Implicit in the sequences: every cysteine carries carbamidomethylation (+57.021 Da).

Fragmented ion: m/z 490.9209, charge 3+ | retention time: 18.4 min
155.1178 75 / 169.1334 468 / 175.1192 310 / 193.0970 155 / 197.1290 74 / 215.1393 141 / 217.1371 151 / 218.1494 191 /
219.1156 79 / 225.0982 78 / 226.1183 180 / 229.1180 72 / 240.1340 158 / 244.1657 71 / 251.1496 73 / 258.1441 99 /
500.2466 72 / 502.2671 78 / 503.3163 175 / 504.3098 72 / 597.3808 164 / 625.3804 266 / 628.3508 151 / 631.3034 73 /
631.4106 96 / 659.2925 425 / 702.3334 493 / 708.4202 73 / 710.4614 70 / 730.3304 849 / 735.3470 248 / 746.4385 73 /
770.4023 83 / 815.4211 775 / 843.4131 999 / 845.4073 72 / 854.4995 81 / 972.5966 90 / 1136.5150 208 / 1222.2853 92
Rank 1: DRGLCGAIHSSVAK
Posterior probability: 80%
Close rivals: none of these, probability 20%
Precursor neutral mass: 1469.741 Da
Fragment annotation:
155.1178 75 <?> / 169.1334 468 <?> / 175.1192 310 <?> / 193.0970 155 <?> / 197.1290 74 <?> / 215.1393 141 <?> / 217.1371 151 <?> / 218.1494 191 <y(2)+> /
219.1156 79 <?> / 225.0982 78 <?> / 226.1183 180 <?> / 229.1180 72 <?> / 240.1340 158 <int. SVA-H2O> / 244.1657 71 <?> / 251.1496 73 <?> / 258.1441 99 <int. SVA> /
500.2466 72 <?> / 502.2671 78 <?> / 503.3163 175 <?> / 504.3098 72 <?> / 597.3808 164 <?> / 625.3804 266 <?> / 628.3508 151 <?> / 631.3034 73 <?> /
631.4106 96 <?> / 659.2925 425 <b(6)+> / 702.3334 493 <a(7)+> / 708.4202 73 <?> / 710.4614 70 <?> / 730.3304 849 <b(7)+> / 735.3470 248 <?> / 746.4385 73 <?> /
770.4023 83 <?> / 815.4211 775 <a(8)+> / 843.4131 999 <b(8)+> / 845.4073 72 <?> / 854.4995 81 <?> / 972.5966 90 <?> / 1136.5150 208 <?> / 1222.2853 92 <?>

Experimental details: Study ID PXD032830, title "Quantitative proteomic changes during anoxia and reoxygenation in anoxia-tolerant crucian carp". The study asks how the proteome of the anoxia-tolerant crucian carp responds to anoxia and reoxygenation. Brain, heart and liver from fish kept in normoxia, five days of anoxia, or five days of anoxia plus one day of reoxygenation (six fish per group) were analysed by label-free proteomics. Sample details: organism: Carassius carassius. Digestion: trypsin. Measurements were performed with Q Exactive as the instrument.